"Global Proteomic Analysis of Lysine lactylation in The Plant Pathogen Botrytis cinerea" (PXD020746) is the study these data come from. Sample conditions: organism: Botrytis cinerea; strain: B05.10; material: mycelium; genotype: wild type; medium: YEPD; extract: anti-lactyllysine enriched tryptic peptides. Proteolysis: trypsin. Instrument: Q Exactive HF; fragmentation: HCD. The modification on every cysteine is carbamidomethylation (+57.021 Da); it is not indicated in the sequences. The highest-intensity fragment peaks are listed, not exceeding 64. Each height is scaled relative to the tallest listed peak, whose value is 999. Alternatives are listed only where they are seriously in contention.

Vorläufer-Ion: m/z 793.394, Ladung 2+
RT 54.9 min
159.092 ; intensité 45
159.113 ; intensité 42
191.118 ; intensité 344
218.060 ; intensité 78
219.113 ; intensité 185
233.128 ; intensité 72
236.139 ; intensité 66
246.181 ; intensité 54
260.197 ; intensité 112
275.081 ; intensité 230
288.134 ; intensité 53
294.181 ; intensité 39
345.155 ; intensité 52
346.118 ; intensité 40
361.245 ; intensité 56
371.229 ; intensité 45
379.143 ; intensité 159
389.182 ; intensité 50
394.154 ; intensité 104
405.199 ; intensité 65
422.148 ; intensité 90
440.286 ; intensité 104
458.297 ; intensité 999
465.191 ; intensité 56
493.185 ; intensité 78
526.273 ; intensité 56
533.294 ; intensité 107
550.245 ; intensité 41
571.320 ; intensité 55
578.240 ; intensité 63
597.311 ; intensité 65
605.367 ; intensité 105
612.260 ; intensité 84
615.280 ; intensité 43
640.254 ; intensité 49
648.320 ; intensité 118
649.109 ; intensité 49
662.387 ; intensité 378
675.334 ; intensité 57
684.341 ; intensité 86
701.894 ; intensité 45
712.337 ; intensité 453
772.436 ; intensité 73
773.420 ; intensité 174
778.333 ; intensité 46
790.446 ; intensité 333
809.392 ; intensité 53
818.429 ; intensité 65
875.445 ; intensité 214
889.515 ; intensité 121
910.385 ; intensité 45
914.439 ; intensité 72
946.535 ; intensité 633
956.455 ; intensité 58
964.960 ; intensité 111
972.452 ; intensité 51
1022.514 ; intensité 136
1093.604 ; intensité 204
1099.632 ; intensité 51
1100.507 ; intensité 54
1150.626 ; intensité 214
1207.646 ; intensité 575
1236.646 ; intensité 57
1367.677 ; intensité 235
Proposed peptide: AFCGGFGVQGFPTLK
Probability correct: 99%
Modified residues: only the fixed ones
Molecular formula: C74H108N18O19S
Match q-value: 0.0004
Assigned peaks:
159.092 ; intensité 45 [unassigned]
159.113 ; intensité 42 [unassigned]
191.118 ; intensité 344 [a2+]
218.060 ; intensité 78 [int CG]
219.113 ; intensité 185 [b2+]
233.128 ; intensité 72 [unassigned]
236.139 ; intensité 66 [unassigned]
246.181 ; intensité 54 [unassigned]
260.197 ; intensité 112 [y2+]
275.081 ; intensité 230 [int CGG]
288.134 ; intensité 53 [unassigned]
294.181 ; intensité 39 [unassigned]
345.155 ; intensité 52 [unassigned]
346.118 ; intensité 40 [unassigned]
361.245 ; intensité 56 [y3+]
371.229 ; intensité 45 [unassigned]
379.143 ; intensité 159 [b3+]
389.182 ; intensité 50 [unassigned]
394.154 ; intensité 104 [unassigned]
405.199 ; intensité 65 [unassigned]
422.148 ; intensité 90 [int FCGG]
440.286 ; intensité 104 [y4-H2O+]
458.297 ; intensité 999 [y4+]
465.191 ; intensité 56 [a5+]
493.185 ; intensité 78 [b5+]
526.273 ; intensité 56 [unassigned]
533.294 ; intensité 107 [unassigned]
550.245 ; intensité 41 [unassigned]
571.320 ; intensité 55 [unassigned]
578.240 ; intensité 63 [unassigned]
597.311 ; intensité 65 [unassigned]
605.367 ; intensité 105 [y5+]
612.260 ; intensité 84 [a6+]
615.280 ; intensité 43 [unassigned]
640.254 ; intensité 49 [b6+]
648.320 ; intensité 118 [unassigned]
649.109 ; intensité 49 [unassigned]
662.387 ; intensité 378 [y6+]
675.334 ; intensité 57 [y13-H2O++]
684.341 ; intensité 86 [y13++]
701.894 ; intensité 45 [unassigned]
712.337 ; intensité 453 [unassigned]
772.436 ; intensité 73 [y7-H2O+]
773.420 ; intensité 174 [y7-NH3+]
778.333 ; intensité 46 [b8-H2O+]
790.446 ; intensité 333 [y7+]
809.392 ; intensité 53 [unassigned]
818.429 ; intensité 65 [unassigned]
875.445 ; intensité 214 [unassigned]
889.515 ; intensité 121 [y8+]
910.385 ; intensité 45 [unassigned]
914.439 ; intensité 72 [unassigned]
946.535 ; intensité 633 [y9+]
956.455 ; intensité 58 [unassigned]
964.960 ; intensité 111 [unassigned]
972.452 ; intensité 51 [unassigned]
1022.514 ; intensité 136 [unassigned]
1093.604 ; intensité 204 [y10+]
1099.632 ; intensité 51 [unassigned]
1100.507 ; intensité 54 [unassigned]
1150.626 ; intensité 214 [y11+]
1207.646 ; intensité 575 [y12+]
1236.646 ; intensité 57 [unassigned]
1367.677 ; intensité 235 [y13+]